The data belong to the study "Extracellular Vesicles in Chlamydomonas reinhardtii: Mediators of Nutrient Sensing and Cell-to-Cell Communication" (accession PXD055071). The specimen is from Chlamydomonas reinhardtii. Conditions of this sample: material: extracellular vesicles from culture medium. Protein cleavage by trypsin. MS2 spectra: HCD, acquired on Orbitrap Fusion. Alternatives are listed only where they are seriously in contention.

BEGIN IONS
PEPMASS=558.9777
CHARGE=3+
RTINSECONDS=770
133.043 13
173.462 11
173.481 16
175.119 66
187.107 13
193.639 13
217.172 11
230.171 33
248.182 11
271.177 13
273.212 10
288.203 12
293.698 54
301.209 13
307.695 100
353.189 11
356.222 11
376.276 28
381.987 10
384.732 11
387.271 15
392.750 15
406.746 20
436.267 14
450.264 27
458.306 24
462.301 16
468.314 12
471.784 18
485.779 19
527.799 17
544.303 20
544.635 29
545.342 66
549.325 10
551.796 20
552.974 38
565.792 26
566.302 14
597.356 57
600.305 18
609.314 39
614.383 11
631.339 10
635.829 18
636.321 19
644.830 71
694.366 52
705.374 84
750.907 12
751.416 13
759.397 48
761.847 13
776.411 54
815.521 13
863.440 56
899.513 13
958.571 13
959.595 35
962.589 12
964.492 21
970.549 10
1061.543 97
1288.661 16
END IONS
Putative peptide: [+229.1629]-RVEPTSAC[+57.0215]SAVLR
Assignment confidence: 0.99
Molecular formula: C67[13C]4H124N21[15N]O22S
Mass error: +1.6 ppm
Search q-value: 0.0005
Organism: Chlamydomonas reinhardtii
Order not fixed by the main ion series: V2-E3
Ion assignments: 133.043 Imm-C(cam), 175.119 y1, 193.639 b1(2+), 230.171 cleaved tag, 271.177 y2-NH3, 288.203 y2, 307.695 b3(2+), 353.189 y6(2+), 356.222 b4(2+), 387.271 y3, 406.746 b5(2+), 450.264 b6(2+), 458.306 y4, 468.314 b2-NH3, 485.779 b7(2+), 545.342 y5, 552.974 prec-H2O(3+), 565.792 b8(2+), 597.356 b3-NH3, 600.305 b9-H2O(2+), 609.314 b9(2+), 614.383 b3, 635.829 b10-H2O(2+), 636.321 b10-NH3(2+), 644.830 b10(2+), 694.366 b11(2+), 705.374 y6, 750.907 b12(2+), 776.411 y7, 863.440 y8, 899.513 b6, 964.492 y9, 970.549 b7, 1061.543 y10, 1288.661 b10